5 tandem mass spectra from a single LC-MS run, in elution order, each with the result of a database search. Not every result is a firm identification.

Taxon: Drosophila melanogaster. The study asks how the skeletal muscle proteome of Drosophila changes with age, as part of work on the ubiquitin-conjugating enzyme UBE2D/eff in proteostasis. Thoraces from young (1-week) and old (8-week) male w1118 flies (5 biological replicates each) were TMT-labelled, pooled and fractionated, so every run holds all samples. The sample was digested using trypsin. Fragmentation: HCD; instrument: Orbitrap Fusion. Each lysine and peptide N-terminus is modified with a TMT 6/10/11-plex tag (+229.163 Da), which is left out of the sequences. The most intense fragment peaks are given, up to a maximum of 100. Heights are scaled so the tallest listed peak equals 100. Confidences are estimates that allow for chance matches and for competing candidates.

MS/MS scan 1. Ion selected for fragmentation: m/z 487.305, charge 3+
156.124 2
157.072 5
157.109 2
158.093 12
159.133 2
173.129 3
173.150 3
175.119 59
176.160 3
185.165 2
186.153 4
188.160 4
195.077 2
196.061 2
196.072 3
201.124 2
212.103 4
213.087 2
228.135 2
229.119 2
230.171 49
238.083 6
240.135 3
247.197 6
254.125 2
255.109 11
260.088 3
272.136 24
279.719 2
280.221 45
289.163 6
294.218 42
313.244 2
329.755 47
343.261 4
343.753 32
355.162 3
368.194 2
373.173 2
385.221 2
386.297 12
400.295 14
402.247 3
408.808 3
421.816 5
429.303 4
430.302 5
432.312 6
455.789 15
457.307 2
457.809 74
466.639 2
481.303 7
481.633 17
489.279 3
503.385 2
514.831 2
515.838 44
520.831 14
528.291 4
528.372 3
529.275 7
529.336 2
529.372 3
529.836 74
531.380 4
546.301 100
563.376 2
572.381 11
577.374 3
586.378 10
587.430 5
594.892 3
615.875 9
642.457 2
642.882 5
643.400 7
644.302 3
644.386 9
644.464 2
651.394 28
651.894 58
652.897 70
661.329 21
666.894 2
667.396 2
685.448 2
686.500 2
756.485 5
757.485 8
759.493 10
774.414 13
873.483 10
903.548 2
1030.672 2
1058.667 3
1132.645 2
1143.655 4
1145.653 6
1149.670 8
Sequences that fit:
#1 KTEQLLNR (prob. 55%)
Annotated peaks: 157.109 -> y1-H2O | 158.093 -> y1-NH3 | 175.119 -> y1 | 230.171 -> whole tag | 272.136 -> y2-NH3 | 289.163 -> y2 | 294.218 -> b1^2+ | 385.221 -> y3-NH3 | 402.247 -> y3 | 481.303 -> precursor-H2O^3+ | 481.633 -> precursor-NH3^3+ | 520.831 -> b5-H2O^2+ | 529.836 -> b5^2+ | 577.374 -> b6-H2O^2+ | 586.378 -> b6^2+ | 587.430 -> b1 | 873.483 -> y7 | 1030.672 -> a5 | 1058.667 -> b5

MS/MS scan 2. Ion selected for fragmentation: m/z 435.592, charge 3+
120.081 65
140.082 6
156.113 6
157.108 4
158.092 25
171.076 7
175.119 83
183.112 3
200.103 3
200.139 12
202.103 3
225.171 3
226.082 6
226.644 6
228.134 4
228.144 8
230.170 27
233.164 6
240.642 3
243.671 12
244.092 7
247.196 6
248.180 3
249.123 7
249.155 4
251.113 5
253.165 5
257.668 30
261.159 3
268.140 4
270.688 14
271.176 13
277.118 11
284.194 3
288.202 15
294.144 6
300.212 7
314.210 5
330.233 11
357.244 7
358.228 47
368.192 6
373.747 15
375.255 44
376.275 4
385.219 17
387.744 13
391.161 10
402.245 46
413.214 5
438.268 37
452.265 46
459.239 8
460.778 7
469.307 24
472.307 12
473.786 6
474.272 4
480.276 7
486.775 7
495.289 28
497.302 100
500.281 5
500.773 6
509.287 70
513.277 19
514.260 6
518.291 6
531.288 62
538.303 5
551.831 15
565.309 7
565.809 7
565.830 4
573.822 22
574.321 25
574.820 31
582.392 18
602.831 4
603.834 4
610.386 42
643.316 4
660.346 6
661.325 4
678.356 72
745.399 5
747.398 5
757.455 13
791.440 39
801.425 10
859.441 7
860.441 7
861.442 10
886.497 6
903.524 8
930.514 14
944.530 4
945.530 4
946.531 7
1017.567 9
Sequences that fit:
#1 INIGFENIR (prob. 85%)
Annotated peaks: 120.081 -> Imm-F | 157.108 -> y1-H2O | 158.092 -> y1-NH3 | 175.119 -> y1 | 230.170 -> whole tag | 271.176 -> y2-NH3 | 288.202 -> y2 | 368.192 -> y6^2+ | 385.219 -> y3-NH3 | 391.161 -> int(FEN) | 402.245 -> y3 | 513.277 -> y4-H2O | 514.260 -> y4-NH3 | 531.288 -> y4 | 660.346 -> y5-H2O | 661.325 -> y5-NH3 | 678.356 -> y5

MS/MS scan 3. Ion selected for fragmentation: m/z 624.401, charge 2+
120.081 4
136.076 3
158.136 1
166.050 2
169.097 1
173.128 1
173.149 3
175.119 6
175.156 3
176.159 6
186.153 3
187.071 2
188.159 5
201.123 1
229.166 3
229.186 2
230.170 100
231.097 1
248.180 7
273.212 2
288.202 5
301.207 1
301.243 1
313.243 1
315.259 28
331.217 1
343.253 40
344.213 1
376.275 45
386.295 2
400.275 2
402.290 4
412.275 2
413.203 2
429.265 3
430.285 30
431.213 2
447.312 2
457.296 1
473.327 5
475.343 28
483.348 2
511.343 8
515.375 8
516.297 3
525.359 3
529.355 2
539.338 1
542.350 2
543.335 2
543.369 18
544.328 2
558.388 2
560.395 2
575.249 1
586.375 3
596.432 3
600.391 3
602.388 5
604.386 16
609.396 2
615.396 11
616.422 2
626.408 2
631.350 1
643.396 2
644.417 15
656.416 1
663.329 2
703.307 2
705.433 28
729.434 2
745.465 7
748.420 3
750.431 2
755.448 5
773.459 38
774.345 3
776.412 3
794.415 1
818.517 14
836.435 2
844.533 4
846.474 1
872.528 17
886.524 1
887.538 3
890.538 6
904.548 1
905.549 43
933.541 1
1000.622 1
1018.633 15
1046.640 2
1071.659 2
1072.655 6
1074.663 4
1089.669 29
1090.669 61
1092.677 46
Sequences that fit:
#1 LSLTEVK (prob. 95%)
Annotated peaks: 173.128 -> int(SL-CO) | 201.123 -> int(SL) | 230.170 -> whole tag | 231.097 -> int(TE) | 315.259 -> a1 | 343.253 -> b1 | 344.213 -> y4-H2O^2+ | 376.275 -> y1 | 402.290 -> a2 | 412.275 -> b2-H2O | 430.285 -> b2 | 431.213 -> int(SLTE) | 475.343 -> y2 | 515.375 -> a3 | 525.359 -> b3-H2O | 543.369 -> b3 | 586.375 -> y3-H2O | 604.386 -> y3 | 615.396 -> precursor-H2O^2+ | 616.422 -> a4 | 626.408 -> b4-H2O | 644.417 -> b4 | 705.433 -> y4 | 745.465 -> a5 | 755.448 -> b5-H2O | 773.459 -> b5 | 818.517 -> y5 | 844.533 -> a6 | 872.528 -> b6 | 887.538 -> y6-H2O | 905.549 -> y6

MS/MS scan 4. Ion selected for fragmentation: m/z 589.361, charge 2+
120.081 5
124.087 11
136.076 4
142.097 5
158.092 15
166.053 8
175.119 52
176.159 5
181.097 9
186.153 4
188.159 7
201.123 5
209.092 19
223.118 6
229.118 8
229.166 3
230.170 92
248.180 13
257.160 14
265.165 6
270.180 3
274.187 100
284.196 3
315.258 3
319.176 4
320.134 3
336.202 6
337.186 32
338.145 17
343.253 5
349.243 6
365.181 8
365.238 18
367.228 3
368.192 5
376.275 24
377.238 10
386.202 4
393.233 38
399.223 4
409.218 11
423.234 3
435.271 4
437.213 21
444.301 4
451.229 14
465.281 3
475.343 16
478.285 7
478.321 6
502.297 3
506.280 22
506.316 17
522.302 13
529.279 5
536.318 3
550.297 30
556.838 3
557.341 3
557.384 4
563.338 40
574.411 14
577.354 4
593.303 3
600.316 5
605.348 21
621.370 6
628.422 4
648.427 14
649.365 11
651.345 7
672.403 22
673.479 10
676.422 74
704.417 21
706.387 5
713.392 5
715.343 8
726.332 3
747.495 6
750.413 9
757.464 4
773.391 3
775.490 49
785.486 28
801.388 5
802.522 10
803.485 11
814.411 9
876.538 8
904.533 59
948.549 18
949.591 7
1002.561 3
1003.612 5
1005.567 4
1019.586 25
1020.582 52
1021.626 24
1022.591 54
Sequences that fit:
#1 YLGVLLDR (prob. 25%)
#2 YLGVLIDR (prob. 25%)
#3 YLGLVLDR (prob. 10%)
Annotated peaks (first sequence): 136.076 -> Imm-Y | 158.092 -> y1-NH3 | 175.119 -> y1 | 230.170 -> whole tag | 270.180 -> int(LGV) | 365.238 -> a1 | 386.202 -> y3-NH3 | 393.233 -> b1 | 478.321 -> a2 | 506.316 -> b2 | 563.338 -> b3 | 672.403 -> y6 | 747.495 -> a5 | 775.490 -> b5 | 785.486 -> y7

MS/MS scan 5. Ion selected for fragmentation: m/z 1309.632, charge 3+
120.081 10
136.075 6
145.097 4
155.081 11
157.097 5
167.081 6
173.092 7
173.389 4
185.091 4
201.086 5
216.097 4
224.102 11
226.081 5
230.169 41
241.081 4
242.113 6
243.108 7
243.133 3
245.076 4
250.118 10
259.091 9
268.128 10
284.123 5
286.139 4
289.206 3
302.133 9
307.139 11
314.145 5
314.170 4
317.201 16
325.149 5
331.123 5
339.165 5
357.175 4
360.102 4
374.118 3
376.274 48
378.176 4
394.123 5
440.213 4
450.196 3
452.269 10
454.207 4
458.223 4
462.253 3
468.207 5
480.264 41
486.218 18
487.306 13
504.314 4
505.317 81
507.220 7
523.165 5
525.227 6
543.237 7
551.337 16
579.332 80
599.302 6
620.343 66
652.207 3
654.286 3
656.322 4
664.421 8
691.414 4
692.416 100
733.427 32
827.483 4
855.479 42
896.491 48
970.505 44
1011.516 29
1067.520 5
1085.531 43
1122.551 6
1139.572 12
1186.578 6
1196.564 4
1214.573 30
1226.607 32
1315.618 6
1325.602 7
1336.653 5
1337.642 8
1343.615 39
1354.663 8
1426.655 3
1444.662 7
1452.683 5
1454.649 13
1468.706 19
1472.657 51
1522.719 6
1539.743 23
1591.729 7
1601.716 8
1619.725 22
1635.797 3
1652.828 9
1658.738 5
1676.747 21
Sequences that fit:
#1 SYVIYDDEEEFGPSTAEIIANQSQDYIDEK (prob. 99%)
Annotated peaks: 120.081 -> Imm-F | 136.075 -> Imm-Y | 145.097 -> int(TA-CO) | 155.081 -> int(GP) | 157.097 -> int(PS-CO) | 167.081 -> int(PS-H2O) | 173.092 -> int(TA) | 185.091 -> int(PS) | 201.086 -> int(AE) | 216.097 -> int(QS) | 224.102 -> int(GPS-H2O) | 230.169 -> whole tag | 241.081 -> int(EE-H2O) | 242.113 -> int(GPS) | 243.108 -> int(NQ) | 243.133 -> int(EI) | 245.076 -> int(DE) | 259.091 -> int(EE) | 268.128 -> int(PST-H2O) | 284.123 -> int(TAE-H2O) | 286.139 -> int(PST) | 289.206 -> a1 | 302.133 -> int(TAE) | 314.145 -> int(ANQ) | 314.170 -> int(AEI) | 317.201 -> b1 | 331.123 -> int(SQD) | 357.175 -> int(PSTA) | 360.102 -> int(DDE) | 374.118 -> int(DEE) | 376.274 -> y1 | 394.123 -> int(YDD) | 452.269 -> a2 | 462.253 -> b2-H2O | 480.264 -> b2 | 486.218 -> int(PSTAE) | 487.306 -> y2-H2O | 505.317 -> y2 | 523.165 -> int(YDDE) | 551.337 -> a3 | 579.332 -> b3 | 599.302 -> int(PSTAEI) | 620.343 -> y3 | 664.421 -> a4 | 692.416 -> b4 | 733.427 -> y4 | 827.483 -> a5 | 855.479 -> b5 | 896.491 -> y5 | 970.505 -> b6 | 1011.516 -> y6 | 1067.520 -> b7-H2O | 1085.531 -> b7 | 1122.551 -> y7-NH3 | 1139.572 -> y7 | 1186.578 -> a8 | 1196.564 -> b8-H2O | 1214.573 -> b8 | 1226.607 -> y8 | 1315.618 -> a9 | 1325.602 -> b9-H2O | 1336.653 -> y9-H2O | 1337.642 -> y9-NH3 | 1343.615 -> b9 | 1354.663 -> y9 | 1444.662 -> a10 | 1454.649 -> b10-H2O | 1468.706 -> y10 | 1472.657 -> b10 | 1522.719 -> y11-NH3 | 1539.743 -> y11 | 1591.729 -> a11 | 1601.716 -> b11-H2O | 1619.725 -> b11 | 1635.797 -> y12-NH3 | 1652.828 -> y12 | 1658.738 -> b12-H2O | 1676.747 -> b12